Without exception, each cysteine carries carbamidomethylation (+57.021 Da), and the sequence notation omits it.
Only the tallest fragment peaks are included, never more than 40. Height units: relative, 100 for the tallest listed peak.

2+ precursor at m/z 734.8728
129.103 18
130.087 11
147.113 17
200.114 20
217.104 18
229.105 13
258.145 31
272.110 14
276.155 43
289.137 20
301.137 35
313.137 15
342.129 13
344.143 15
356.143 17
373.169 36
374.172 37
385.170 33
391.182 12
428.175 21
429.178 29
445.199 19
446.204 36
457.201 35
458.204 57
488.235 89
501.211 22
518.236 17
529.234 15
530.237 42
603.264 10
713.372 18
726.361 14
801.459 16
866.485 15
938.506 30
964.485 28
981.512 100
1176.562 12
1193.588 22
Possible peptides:
- [Carbamyl]-RPQVTLQDPDEK: moderate, 65%
Peaks accounted for:
129.103 18 y1-H2O
130.087 11 y1-NH3
147.113 17 y1
200.114 20 b1
217.104 18 unknown
229.105 13 unknown
258.145 31 y2-H2O
272.110 14 unknown
276.155 43 y2
289.137 20 unknown
301.137 35 unknown
313.137 15 unknown
342.129 13 internal PDE
344.143 15 unknown
356.143 17 unknown
373.169 36 y3-H2O
374.172 37 unknown
385.170 33 unknown
391.182 12 y3
428.175 21 unknown
429.178 29 unknown
445.199 19 unknown
446.204 36 unknown
457.201 35 unknown
458.204 57 unknown
488.235 89 y4
501.211 22 unknown
518.236 17 unknown
529.234 15 unknown
530.237 42 unknown
603.264 10 y5
713.372 18 unknown
726.361 14 precursor-NH3^2
801.459 16 unknown
866.485 15 b7
938.506 30 unknown
964.485 28 b8-NH3
981.512 100 b8
1176.562 12 b10-NH3
1193.588 22 b10

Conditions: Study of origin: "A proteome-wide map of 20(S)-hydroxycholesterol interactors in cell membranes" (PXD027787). In terms of species, the sample is from Mus musculus. A biotinylated, photoreactive chemoproteomics probe mimicking the osteogenic oxysterol 20(S)-hydroxycholesterol was used to map its protein interactors in membranes of living mouse fibroblasts. Probe pulldowns with competition by 20(S)-hydroxycholesterol and related sterols were quantified by TMT multiplexing or label-free analysis. The sample: strain: NIH3T3; material: cell lysate; extract: biotinylated 20(S)-hydroxycholesterol probe pulldown. The digest was prepared with trypsin. How were the ions fragmented? By HCD.